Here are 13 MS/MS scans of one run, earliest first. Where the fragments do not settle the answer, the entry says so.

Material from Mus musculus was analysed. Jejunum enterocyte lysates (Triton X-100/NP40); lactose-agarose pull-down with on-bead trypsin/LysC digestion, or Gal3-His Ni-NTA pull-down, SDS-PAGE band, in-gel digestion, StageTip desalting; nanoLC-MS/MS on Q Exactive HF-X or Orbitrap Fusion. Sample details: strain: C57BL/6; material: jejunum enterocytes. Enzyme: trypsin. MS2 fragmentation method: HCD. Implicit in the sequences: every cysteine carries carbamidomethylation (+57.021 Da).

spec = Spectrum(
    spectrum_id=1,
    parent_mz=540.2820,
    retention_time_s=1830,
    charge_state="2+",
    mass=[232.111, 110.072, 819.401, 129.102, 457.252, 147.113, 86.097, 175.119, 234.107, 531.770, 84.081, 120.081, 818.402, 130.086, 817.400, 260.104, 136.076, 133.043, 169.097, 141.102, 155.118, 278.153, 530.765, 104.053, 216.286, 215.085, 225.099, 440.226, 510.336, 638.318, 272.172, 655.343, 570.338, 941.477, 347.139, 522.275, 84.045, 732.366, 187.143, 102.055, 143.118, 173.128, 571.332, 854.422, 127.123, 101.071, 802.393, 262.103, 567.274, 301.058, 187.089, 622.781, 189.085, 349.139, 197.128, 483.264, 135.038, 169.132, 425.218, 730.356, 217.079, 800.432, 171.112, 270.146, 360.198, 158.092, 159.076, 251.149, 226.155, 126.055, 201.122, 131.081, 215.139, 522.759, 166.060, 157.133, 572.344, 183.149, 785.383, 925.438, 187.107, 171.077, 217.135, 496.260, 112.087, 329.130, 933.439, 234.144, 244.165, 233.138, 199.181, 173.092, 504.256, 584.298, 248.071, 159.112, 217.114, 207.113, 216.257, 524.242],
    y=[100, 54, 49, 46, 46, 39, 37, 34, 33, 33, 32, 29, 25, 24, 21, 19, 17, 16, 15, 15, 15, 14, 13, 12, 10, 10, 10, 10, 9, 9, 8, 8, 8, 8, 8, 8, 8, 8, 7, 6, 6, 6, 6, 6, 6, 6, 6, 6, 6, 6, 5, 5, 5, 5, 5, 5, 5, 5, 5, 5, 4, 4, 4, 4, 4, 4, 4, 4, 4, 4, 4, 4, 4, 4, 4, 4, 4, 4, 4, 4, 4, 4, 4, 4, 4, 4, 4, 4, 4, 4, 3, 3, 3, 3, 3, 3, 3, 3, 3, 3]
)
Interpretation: (+26)-KATQEAFMK
Match probability: 0.85
Peak assignments:
147.113  y1 +K
278.153  y2 +M
425.218  y3 +F
496.260  y4 +A
854.422  y7 +TQE
925.438  y8 +A
155.118  b1 +(+26)-K
226.155  b2 +A
584.298  b5 +TQE
655.343  b6 +A
933.439  b8 +FM
129.102  y1-H2O
130.086  y1-NH3
567.274  b5-NH3
638.318  b6-NH3
785.383  b7-NH3
127.123  a1
531.770  precursor-NH3++
84.045  immonium E-H2O
84.081  immonium K-NH3
101.071  immonium Q
102.055  immonium E
104.053  immonium M
120.081  immonium F

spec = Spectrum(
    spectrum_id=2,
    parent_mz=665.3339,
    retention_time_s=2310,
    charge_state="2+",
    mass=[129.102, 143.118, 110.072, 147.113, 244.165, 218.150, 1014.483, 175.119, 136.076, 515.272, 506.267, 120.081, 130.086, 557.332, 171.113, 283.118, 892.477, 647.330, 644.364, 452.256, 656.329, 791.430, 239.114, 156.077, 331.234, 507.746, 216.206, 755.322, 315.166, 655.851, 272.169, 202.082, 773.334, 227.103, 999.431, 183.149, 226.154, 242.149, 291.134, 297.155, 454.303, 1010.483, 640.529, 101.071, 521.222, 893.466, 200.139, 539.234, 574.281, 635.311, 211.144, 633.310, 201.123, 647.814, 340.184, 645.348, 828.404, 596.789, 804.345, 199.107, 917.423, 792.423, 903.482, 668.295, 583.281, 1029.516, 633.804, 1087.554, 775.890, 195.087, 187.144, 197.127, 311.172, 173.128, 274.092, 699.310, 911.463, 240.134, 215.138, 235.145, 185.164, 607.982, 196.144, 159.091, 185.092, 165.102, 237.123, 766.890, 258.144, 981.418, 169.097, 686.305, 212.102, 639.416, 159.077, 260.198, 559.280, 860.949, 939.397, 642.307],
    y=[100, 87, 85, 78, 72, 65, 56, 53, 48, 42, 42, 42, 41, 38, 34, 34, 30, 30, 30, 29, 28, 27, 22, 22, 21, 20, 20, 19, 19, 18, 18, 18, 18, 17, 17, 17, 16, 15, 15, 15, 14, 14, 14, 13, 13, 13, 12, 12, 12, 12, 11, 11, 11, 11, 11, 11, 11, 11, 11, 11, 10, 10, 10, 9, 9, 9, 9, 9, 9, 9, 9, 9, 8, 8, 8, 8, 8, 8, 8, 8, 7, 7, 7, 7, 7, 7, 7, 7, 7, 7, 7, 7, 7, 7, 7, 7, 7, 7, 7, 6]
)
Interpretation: FH(ox)HTFSPEIAK
Match probability: 0.75
Peak assignments:
147.113  y1 +K
218.150  y2 +A
331.234  y3 +I
557.332  y5 +PE
644.364  y6 +S
791.430  y7 +F
892.477  y8 +T
515.272  y9++ +H
539.234  b4
686.305  b5 +F
773.334  b6 +S
999.431  b8 +PE
129.102  y1-H2O
130.086  y1-NH3
200.139  y2-H2O
201.123  y2-NH3
506.267  y9-H2O++
283.118  b2-H2O
521.222  b4-H2O
668.295  b5-H2O
755.322  b6-H2O
981.418  b8-H2O
583.281  b10-H2O++
656.329  precursor-H2O++
340.184  PEI internal
110.072  immonium H
120.081  immonium F

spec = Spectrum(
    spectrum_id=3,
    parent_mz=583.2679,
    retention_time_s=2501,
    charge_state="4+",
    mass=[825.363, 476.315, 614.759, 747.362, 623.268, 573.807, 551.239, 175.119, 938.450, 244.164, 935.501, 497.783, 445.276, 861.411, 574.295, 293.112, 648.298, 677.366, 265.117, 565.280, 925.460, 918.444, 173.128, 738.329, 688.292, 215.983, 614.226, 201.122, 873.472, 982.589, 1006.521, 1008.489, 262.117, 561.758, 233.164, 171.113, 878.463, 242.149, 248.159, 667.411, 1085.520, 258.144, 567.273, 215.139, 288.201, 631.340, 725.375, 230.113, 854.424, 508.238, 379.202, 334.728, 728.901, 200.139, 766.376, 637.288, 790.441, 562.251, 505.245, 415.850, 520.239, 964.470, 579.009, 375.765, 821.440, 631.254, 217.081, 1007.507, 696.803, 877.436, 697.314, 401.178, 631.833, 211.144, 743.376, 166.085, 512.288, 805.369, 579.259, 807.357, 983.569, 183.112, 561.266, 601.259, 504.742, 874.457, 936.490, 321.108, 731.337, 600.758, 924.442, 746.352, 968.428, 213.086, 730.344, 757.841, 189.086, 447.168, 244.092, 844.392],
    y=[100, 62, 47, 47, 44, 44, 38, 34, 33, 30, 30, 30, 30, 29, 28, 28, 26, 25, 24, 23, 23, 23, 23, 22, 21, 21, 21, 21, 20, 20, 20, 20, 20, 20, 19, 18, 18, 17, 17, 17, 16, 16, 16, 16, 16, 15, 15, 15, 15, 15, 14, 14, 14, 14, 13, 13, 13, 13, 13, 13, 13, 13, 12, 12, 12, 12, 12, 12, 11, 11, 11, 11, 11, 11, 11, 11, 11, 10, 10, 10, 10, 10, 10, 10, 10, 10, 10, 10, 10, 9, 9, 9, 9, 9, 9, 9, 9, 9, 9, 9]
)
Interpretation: (ac)-KSEEDGKEYHFISTEEMTK
Match probability: 0.85
Peak assignments:
248.159  y2 +TK
379.202  y3 +M
508.238  y4 +E
637.288  y5 +E
738.329  y6 +T
825.363  y7 +S
938.450  y8 +I
1085.520  y9 +F
757.841  y12++ +EYH
567.273  y14+++ +GK
171.113  b1 +(ac)-K
258.144  b2 +S
631.254  b5 +EED
688.292  b6 +G
623.268  b10++
415.850  b10+++
696.803  b11++ +F
807.357  y7-H2O
614.226  b5-NH3
614.759  b10-NH3++
579.009  precursor-NH3++++
447.168  STEE internal
579.259  precursor-NH3++++ iso1

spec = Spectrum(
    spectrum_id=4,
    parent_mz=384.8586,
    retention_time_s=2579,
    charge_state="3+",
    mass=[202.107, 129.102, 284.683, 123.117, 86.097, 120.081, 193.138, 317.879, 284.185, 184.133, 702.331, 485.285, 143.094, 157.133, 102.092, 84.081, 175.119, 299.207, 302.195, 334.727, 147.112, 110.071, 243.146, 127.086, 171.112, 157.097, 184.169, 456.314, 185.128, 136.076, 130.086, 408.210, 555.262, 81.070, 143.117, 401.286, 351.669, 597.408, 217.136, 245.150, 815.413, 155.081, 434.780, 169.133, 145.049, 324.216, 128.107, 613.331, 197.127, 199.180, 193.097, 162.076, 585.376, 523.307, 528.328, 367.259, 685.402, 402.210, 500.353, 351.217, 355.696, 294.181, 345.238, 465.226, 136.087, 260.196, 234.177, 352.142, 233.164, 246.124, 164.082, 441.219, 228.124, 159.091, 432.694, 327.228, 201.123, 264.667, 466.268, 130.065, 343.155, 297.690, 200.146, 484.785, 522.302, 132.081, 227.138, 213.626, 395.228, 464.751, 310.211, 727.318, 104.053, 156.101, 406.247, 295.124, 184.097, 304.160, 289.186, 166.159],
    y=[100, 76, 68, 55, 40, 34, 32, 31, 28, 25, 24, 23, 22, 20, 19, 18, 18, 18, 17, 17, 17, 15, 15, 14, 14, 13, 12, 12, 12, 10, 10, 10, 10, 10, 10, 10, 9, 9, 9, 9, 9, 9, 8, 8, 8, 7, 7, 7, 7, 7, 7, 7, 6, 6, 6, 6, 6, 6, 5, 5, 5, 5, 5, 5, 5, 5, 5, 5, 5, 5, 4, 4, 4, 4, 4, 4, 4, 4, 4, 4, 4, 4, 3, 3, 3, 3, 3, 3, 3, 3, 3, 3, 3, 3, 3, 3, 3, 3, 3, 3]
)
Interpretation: (+26)-HMGLFDHAAK
Match probability: 0.40
Peak assignments:
147.112  y1 +K
289.186  y3 +AA
213.626  y4++ +H
164.082  b1 +(+26)-H
295.124  b2 +M
352.142  b3 +G
465.226  b4 +L
727.318  b6 +FD
432.694  b7++ +H
129.102  y1-H2O
130.086  y1-NH3
201.123  y2-NH3
136.087  a1
84.081  immonium K-NH3
86.097  immonium L/I
104.053  immonium M
110.071  immonium H
120.081  immonium F

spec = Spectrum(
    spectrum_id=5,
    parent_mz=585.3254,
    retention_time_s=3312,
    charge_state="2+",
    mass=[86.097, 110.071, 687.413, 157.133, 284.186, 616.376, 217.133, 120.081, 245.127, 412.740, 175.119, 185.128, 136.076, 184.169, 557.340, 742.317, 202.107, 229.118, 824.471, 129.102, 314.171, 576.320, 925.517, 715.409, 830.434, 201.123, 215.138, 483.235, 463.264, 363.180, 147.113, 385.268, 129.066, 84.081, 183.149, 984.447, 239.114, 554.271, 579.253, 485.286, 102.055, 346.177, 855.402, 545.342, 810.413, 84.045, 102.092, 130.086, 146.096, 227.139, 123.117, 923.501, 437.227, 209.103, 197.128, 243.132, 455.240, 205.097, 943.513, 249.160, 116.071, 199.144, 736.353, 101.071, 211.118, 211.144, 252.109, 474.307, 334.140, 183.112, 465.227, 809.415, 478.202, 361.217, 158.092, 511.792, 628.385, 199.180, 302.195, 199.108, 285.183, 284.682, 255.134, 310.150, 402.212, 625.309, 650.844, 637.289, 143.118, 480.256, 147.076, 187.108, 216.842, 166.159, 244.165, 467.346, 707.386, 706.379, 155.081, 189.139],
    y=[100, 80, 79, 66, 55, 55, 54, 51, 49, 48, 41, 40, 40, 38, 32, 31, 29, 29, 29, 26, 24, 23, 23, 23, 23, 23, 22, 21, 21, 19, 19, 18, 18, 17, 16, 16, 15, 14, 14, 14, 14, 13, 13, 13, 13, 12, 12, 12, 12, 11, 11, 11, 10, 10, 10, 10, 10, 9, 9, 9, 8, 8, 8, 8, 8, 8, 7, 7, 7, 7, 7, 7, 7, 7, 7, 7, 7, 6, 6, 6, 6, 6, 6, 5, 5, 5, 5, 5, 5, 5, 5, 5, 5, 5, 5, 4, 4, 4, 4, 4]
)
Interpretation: (+26)-FATHAAALSVR
Match probability: 0.55
Peak assignments:
175.119  y1 +R
361.217  y3 +SV
474.307  y4 +L
545.342  y5 +A
616.376  y6 +A
687.413  y7 +A
824.471  y8 +H
412.740  y8++
925.517  y9 +T
463.264  y9++
245.127  b2 +(+26)-FA
346.177  b3 +T
483.235  b4 +H
554.271  b5 +A
625.309  b6 +A
158.092  y1-NH3
465.227  b4-H2O
146.096  a1
217.133  a2
455.240  a4
576.320  precursor-H2O++
157.133  AL-CO internal
183.112  LS-H2O internal
185.128  AL internal
187.108  SV internal
201.123  LS internal
209.103  HA internal
211.118  TH-CO internal
239.114  TH internal
310.150  ATH internal
86.097  immonium L/I
110.071  immonium H
120.081  immonium F

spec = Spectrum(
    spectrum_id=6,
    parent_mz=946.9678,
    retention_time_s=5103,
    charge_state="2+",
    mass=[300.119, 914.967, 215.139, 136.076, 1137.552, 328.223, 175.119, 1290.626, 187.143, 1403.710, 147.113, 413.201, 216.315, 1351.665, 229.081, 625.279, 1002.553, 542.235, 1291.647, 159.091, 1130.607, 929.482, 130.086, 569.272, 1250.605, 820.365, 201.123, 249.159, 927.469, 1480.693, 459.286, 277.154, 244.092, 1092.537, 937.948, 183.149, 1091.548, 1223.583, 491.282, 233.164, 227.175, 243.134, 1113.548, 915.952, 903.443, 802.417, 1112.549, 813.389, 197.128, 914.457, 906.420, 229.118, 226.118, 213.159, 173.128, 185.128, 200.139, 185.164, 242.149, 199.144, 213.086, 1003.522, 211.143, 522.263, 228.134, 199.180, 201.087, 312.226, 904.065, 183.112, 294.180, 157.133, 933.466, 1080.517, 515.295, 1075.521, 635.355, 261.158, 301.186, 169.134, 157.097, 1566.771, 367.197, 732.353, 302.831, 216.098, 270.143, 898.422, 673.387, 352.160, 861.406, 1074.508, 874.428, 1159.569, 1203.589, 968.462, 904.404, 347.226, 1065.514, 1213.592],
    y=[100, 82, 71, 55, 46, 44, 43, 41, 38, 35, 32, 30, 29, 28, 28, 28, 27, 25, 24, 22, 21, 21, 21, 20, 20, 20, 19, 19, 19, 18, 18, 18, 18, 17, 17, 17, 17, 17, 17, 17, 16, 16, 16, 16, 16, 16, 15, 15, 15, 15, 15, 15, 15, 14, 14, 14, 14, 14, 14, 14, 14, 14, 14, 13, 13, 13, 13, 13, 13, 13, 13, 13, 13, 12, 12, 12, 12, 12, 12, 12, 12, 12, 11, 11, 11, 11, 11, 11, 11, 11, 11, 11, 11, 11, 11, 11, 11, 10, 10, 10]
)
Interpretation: (+26)-SDALETLGFLNHYQMK
Match probability: 0.85
Peak assignments:
147.113  y1 +K
569.272  y4 +YQM
820.365  y6 +NH
933.466  y7 +L
1080.517  y8 +F
1137.552  y9 +G
1250.605  y10 +L
1351.665  y11 +T
1480.693  y12 +E
229.081  b2 +(+26)-SD
300.119  b3 +A
413.201  b4 +L
542.235  b5 +E
813.389  b8 +TLG
130.086  y1-NH3
732.353  y12-NH3++
625.279  b6-H2O
201.087  a2
937.948  precursor-H2O++
136.076  immonium Y

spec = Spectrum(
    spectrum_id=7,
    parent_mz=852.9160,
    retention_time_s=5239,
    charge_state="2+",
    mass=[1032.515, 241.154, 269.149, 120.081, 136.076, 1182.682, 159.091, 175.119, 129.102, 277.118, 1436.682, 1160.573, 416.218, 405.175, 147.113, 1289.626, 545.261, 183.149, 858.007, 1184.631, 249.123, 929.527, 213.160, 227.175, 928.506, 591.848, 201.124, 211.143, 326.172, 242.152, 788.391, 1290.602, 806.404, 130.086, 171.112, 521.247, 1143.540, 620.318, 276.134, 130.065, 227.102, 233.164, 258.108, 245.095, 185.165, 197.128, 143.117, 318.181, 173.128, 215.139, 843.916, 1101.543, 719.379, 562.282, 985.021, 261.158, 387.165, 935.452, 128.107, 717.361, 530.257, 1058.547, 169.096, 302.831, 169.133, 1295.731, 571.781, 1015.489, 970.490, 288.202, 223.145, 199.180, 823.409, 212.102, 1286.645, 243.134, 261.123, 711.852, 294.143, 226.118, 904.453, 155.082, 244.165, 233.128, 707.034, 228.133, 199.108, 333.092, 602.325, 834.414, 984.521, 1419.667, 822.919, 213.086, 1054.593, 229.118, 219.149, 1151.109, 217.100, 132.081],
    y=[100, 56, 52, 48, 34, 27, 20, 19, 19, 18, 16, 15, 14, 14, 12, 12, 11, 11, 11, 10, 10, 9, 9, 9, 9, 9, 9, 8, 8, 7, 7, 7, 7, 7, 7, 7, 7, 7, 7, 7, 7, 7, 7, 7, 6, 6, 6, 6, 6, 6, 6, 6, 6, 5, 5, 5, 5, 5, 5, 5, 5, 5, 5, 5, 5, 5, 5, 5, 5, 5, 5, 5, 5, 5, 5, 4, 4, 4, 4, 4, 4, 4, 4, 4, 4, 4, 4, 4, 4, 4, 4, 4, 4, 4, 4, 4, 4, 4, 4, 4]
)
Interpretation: (+26)-EIFEQPESVVNTMR
Match probability: 0.90
Peak assignments:
175.119  y1 +R
521.247  y4 +NTM
620.318  y5 +V
1032.515  y9
1160.573  y10 +Q
1289.626  y11 +E
1436.682  y12 +F
269.149  b2 +(+26)-EI
416.218  b3 +F
545.261  b4 +E
1015.489  y9-NH3
1143.540  y10-NH3
571.781  y10-H2O++
1419.667  y12-NH3
241.154  a2
843.916  precursor-H2O++
199.108  PE-CO internal
226.118  QP internal
227.102  PE internal
233.164  IF-CO internal
249.123  FE-CO internal
258.108  EQ internal
261.158  IF internal
277.118  FE internal
387.165  FEQ-H2O internal
405.175  FEQ internal
120.081  immonium F

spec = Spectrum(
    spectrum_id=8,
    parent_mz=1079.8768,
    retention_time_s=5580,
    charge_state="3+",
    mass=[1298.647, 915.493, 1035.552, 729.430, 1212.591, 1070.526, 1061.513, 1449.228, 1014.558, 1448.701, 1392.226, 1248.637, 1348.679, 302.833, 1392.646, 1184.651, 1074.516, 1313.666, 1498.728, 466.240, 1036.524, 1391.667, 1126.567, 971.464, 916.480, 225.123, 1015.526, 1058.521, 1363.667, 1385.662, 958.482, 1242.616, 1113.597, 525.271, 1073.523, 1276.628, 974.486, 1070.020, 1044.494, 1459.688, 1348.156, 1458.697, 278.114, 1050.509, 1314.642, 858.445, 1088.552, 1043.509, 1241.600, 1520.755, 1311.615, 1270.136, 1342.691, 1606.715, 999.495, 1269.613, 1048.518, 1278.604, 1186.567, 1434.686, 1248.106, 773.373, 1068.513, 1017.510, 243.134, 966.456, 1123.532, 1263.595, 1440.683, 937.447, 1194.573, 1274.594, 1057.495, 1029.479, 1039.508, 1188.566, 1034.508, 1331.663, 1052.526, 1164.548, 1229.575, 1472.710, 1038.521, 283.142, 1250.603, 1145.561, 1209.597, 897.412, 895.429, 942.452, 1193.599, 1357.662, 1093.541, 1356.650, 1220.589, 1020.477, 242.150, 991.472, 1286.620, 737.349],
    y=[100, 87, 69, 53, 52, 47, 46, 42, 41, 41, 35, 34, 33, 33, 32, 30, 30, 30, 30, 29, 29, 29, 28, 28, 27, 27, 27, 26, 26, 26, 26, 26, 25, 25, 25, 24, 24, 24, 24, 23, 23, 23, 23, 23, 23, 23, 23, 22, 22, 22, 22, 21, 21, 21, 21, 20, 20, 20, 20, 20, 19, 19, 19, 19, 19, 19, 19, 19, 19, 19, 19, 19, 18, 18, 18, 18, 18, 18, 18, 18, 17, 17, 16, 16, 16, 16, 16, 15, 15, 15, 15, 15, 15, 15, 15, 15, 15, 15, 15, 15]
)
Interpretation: (ac)-LSVNSVTAGDYSRPLHISTFINELDSGFR
Match probability: 0.85
Peak assignments:
466.240  y4
937.447  y8
1050.509  y9 +I
1298.647  y11 +TF
1385.662  y12 +S
1498.728  y13 +I
1126.567  y19++
1212.591  y21++ +GD
1248.106  y22++ +A
1348.156  y24++ +VT
1391.667  y25++ +S
1448.701  y26++ +N
243.134  b2 +(ac)-LS
1392.646  b13
1458.697  b27++
1036.524  y18-NH3++
225.123  b2-H2O
525.271  b5-H2O
1472.710  b14-NH3

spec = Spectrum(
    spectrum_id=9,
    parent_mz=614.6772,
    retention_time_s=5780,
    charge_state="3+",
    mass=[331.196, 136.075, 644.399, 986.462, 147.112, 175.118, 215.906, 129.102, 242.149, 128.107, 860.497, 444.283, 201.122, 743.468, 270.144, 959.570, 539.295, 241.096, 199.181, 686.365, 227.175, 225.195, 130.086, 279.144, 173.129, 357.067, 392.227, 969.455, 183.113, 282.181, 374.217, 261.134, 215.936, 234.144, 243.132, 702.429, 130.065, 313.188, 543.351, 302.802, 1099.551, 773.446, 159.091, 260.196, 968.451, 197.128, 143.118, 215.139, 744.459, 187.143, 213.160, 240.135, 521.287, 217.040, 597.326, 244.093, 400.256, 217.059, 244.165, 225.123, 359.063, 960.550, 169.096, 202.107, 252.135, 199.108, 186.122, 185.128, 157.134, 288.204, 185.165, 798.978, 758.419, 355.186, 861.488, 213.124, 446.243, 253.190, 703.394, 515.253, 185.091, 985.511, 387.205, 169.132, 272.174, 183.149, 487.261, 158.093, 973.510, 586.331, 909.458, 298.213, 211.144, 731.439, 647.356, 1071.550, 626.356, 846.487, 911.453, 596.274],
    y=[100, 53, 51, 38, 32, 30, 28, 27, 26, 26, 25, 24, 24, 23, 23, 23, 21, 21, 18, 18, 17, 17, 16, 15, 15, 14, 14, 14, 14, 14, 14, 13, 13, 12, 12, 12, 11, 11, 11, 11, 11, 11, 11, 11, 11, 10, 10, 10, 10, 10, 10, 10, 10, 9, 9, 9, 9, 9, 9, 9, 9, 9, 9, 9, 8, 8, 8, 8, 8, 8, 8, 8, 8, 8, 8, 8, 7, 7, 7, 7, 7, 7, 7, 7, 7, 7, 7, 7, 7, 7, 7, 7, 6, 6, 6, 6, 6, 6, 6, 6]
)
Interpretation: (ac)-VHIFFQDGLVTVIPSK
Match probability: 0.85
Peak assignments:
147.112  y1 +K
234.144  y2 +S
331.196  y3 +P
444.283  y4 +I
543.351  y5 +V
272.174  y5++
644.399  y6 +T
743.468  y7 +V
279.144  b2 +(ac)-VH
392.227  b3 +I
539.295  b4 +F
686.365  b5 +F
986.462  b8 +QDG
1099.551  b9 +L
129.102  y1-H2O
130.086  y1-NH3
313.188  y3-H2O
773.446  y14-H2O++
261.134  b2-H2O
374.217  b3-H2O
521.287  b4-H2O
968.451  b8-H2O
969.455  b8-NH3
1071.550  a9

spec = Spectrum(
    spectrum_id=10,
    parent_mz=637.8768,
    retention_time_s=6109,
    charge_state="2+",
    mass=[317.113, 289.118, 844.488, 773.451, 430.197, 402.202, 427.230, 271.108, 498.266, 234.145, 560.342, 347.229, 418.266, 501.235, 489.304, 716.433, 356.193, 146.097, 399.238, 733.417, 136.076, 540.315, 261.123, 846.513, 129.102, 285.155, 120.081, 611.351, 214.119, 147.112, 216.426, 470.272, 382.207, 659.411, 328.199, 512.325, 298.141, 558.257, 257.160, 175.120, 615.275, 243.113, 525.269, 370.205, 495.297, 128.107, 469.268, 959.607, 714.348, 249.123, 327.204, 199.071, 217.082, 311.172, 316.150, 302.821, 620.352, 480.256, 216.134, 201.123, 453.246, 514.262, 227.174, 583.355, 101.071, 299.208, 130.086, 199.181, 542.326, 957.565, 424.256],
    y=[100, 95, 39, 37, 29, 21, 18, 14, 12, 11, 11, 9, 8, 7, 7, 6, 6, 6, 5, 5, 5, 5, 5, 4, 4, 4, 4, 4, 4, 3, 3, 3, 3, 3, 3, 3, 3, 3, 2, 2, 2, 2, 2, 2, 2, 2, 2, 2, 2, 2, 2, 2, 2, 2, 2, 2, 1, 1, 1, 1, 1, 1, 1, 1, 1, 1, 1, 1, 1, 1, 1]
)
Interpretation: (ac)-SSVLLIQAFVR
Match probability: 0.40
Peak assignments:
175.120  y1 +R
620.352  y5
846.513  y7 +LI
959.607  y8 +L
217.082  b2 +(ac)-SS
316.150  b3 +V
542.326  b5 +LL
257.160  y2-NH3
199.071  b2-H2O
298.141  b3-H2O
101.071  immonium Q
120.081  immonium F

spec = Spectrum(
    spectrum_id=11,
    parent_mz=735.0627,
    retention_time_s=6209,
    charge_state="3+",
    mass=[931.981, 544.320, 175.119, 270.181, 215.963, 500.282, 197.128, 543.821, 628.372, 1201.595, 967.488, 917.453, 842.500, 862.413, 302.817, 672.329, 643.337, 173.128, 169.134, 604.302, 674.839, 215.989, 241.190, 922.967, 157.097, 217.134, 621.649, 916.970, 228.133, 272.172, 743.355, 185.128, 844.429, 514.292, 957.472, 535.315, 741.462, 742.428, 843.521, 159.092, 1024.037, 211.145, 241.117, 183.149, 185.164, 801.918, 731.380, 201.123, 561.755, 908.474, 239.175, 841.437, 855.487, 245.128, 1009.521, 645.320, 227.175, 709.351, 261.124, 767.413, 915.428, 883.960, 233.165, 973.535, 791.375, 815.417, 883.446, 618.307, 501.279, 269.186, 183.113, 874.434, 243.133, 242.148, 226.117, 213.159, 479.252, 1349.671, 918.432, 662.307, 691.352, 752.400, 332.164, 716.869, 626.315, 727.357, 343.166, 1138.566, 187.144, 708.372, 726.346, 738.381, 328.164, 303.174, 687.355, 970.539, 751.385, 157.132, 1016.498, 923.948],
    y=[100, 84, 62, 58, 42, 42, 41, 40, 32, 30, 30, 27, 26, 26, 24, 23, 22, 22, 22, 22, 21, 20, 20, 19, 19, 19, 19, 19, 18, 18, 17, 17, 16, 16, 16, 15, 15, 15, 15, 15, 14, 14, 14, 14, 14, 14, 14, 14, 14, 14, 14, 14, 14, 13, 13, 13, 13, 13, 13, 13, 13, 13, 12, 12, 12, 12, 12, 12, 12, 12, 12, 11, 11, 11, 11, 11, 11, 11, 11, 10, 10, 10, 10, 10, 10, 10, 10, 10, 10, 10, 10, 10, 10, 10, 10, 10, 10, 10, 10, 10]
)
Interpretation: GVLAPYAVPSELLLVEEIPR plus a calcium ion in place of two protons (+37.947 Da), site not determined
Match probability: 0.90
Peak assignments:
175.119  y1 +R
272.172  y2 +P
514.292  y4 +EI
643.337  y5 +E
855.487  y7 +LV
716.869  y12++
801.918  y14++ +AV
883.446  y15++ +Y
931.981  y16++ +P
967.488  y17++ +A
1024.037  y18++ +L
157.097  b2 +GV
270.181  b3 +L
626.315  y5-NH3
708.372  y12-NH3++
874.434  y15-H2O++
922.967  y16-H2O++

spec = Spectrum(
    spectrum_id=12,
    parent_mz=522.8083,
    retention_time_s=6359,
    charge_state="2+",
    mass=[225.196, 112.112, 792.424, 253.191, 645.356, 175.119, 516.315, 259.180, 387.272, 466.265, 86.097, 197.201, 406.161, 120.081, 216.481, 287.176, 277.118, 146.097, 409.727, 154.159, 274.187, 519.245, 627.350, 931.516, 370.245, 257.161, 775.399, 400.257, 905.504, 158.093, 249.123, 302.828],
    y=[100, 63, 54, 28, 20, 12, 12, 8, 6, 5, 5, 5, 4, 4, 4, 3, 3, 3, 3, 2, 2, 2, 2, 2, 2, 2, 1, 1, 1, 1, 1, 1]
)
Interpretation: (+26)-LLFEELVR
Match probability: 0.80
Peak assignments:
175.119  y1 +R
274.187  y2 +V
387.272  y3 +L
516.315  y4 +E
645.356  y5 +E
792.424  y6 +F
905.504  y7 +L
253.191  b2 +(+26)-LL
400.257  b3 +F
158.093  y1-NH3
257.161  y2-NH3
370.245  y3-NH3
627.350  y5-H2O
775.399  y6-NH3
112.112  a1
225.196  a2
249.123  FE-CO internal
277.118  FE internal
406.161  FEE internal
519.245  LFEE internal
86.097  immonium L/I
120.081  immonium F

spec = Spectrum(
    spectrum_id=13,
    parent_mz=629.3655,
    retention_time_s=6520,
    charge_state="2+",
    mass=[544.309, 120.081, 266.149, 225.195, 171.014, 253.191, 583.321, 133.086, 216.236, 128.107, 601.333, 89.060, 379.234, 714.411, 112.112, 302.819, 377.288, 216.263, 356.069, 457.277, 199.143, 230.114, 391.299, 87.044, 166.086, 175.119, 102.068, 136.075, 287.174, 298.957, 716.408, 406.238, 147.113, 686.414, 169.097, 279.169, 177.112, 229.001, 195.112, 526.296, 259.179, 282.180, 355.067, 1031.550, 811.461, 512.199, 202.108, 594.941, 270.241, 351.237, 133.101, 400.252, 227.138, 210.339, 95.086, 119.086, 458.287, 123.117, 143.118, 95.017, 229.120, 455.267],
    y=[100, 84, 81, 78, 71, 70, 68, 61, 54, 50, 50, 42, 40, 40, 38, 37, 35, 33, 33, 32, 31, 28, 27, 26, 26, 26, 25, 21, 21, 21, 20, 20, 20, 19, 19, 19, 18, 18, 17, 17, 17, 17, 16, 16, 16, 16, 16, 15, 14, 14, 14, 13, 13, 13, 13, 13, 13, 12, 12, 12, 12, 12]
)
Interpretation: (+26)-LLFGSGLPPALF
Match probability: 0.85
Peak assignments:
166.086  y1 +F
279.169  y2 +L
253.191  b2 +(+26)-LL
400.252  b3 +F
457.277  b4 +G
544.309  b5 +S
601.333  b6 +G
714.411  b7 +L
811.461  b8 +P
526.296  b5-H2O
583.321  b6-H2O
112.112  a1
225.195  a2
686.414  a7
266.149  PPA internal
282.180  PAL internal
379.234  LPPA internal
120.081  immonium F